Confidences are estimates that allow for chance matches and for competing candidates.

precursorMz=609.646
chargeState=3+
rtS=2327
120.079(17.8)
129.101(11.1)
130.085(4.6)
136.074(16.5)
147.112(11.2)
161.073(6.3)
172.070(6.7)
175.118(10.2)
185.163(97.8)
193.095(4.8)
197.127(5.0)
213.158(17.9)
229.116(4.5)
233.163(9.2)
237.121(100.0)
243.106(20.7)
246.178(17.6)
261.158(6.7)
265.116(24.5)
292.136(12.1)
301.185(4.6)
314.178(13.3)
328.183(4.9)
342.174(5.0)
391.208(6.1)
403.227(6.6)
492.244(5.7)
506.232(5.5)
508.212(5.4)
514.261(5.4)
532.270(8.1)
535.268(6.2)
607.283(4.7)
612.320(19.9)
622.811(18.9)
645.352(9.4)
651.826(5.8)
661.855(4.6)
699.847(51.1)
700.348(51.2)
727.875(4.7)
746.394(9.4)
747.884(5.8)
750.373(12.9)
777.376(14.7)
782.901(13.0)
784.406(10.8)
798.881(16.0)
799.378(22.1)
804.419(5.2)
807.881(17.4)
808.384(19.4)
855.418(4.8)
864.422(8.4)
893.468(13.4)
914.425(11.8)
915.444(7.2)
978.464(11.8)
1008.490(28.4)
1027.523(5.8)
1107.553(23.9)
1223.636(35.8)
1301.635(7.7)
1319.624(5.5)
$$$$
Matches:
1) VIDTPGHVDFTIEVER (99%)
Mods: none
Chemical formula: C81H127N21O27
Intensity explained: 54%
Backbone bonds with an ion: 14 of 15
Peptide ends: one end was not made by the enzyme
Order not shown by the fragments: V14-E15
Ion assignments:
y1+ +R 175.118
y3+ +VE 403.227
y4+ +E 532.270
y5+ +I 645.352
y6+ +T 746.394
y7+ +F 893.468
y8+ +D 1008.490
y9+ +V 1107.553
y10++ +H 622.811
y11+ +G 1301.635
y12++ +P 699.847
y13++ +T 750.373
y14++ +D 807.881
y15++ +I 864.422
b2+ +VI 213.158
b3+ +D 328.183
y4-H2O+ 514.261
y5-H2O++ 314.178
y14-H2O++ 798.881
y14-NH3++ 799.378
y15-H2O++ 855.418
a2+ 185.163
internal ID 229.116
internal PGH 292.136
internal PGHVD 506.232
imm(F) 120.079
y12++ iso1 700.348
y14++ iso1 808.384

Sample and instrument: The proteins were cleaved with trypsin. Run on Orbitrap Exploris 480, fragmented with HCD.